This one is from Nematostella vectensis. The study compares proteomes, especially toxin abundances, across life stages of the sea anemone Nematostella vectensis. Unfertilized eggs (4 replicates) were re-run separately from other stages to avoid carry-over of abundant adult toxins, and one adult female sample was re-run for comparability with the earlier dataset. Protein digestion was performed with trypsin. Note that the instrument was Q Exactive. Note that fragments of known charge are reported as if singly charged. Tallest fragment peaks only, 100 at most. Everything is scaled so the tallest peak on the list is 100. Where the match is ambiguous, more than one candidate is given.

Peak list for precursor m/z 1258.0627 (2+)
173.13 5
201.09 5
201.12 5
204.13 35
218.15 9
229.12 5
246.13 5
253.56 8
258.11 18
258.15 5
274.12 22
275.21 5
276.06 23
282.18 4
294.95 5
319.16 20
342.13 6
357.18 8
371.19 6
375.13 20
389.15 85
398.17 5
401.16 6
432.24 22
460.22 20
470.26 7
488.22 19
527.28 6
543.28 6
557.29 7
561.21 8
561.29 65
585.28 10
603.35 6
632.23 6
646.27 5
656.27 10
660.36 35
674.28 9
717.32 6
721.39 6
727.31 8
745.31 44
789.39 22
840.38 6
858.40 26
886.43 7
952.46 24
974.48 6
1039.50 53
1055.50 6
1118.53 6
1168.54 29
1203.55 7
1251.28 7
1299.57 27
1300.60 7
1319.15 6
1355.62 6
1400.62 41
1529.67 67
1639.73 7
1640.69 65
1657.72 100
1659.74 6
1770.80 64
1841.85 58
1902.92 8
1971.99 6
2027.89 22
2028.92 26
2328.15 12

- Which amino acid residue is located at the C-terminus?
  Lysine (K)

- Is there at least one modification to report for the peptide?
  Yes. Present: carbamidomethylation on C2.

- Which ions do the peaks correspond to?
  204.13 y_2+, 319.16 y_3+, 432.24 y_4+, 561.29 y_5+, 660.36 y_6+, 789.39 y_7+, 952.46 y_8+, 1039.50 y_9+, 1168.54 y_10+, 1299.57 y_11+, 1400.62 y_12+, 1529.67 y_13+, 1657.72 y_14+, 1770.80 y_15+, 1841.85 y_16+, 2027.89 y_18+, 274.12 b_2+, 389.15 b_3+, 488.22 b_4+, 674.28 b_6+, 745.31 b_7+, 858.40 b_8+, 543.28 y_5-H2O+, 1639.73 y_14-H2O+, 1640.69 y_14-NH3+, 656.27 b_6-H2O+, 727.31 b_7-H2O+, 840.38 b_8-H2O+, 246.13 a_2+, 460.22 a_4+, 717.32 a_7+, 201.09 int(EA), 201.12 int(EV-CO), 229.12 int(EV), 258.11 int(QE), 276.06 int(C[Carbamidomethyl]D), 357.18 int(VGEA), 371.19 int(IQE), 375.13 int(C[Carbamidomethyl]DV), 401.16 int(DVGE)

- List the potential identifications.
  1) LC[Carbamidomethyl]DVGEAIQETMESYEVELDGK: 99%

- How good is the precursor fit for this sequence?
  The expected m/z is 1258.0644, making the error -1.3 ppm.

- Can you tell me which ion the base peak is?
  The identity of the m/z 1657.72 peak is y_14+: the last 14 residues (QETMESYEVELDGK), charge 1+.

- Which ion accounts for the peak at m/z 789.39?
  The ion observed at m/z 789.39 is y_7+. It represents the last 7 residues (EVELDGK), charge 1+.